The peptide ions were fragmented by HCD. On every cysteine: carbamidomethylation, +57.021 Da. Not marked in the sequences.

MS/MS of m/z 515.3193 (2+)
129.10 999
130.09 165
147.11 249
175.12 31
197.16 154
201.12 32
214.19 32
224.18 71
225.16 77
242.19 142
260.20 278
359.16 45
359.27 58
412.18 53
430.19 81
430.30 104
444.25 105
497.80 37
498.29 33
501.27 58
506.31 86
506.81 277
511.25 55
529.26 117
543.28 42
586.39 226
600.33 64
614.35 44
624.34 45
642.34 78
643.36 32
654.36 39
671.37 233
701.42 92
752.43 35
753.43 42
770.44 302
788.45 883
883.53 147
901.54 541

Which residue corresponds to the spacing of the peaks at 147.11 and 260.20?
For a gap of 113.09, the match is leucine or isoleucine (L/I), with residue mass 113.08.

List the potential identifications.
KLSDGVAVLK (very strong)

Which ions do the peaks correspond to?
mz,ion
129.10,y1-H2O
130.09,y1-NH3
147.11,y1
201.12,internal LS
214.19,a2
224.18,b2-H2O
225.16,b2-NH3
242.19,b2
260.20,y2
359.16,internal SDGV
359.27,y3
430.30,y4
444.25,b4
501.27,b5
506.31,p-H2O 2+
506.81,p-NH3 2+
586.39,y6
600.33,b6
671.37,b7
701.42,y7
752.43,b8-H2O
770.44,b8
788.45,y8
883.53,b9
901.54,y9

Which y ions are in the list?
y1, y2, y3, y4, y6, y7, y8 and y9.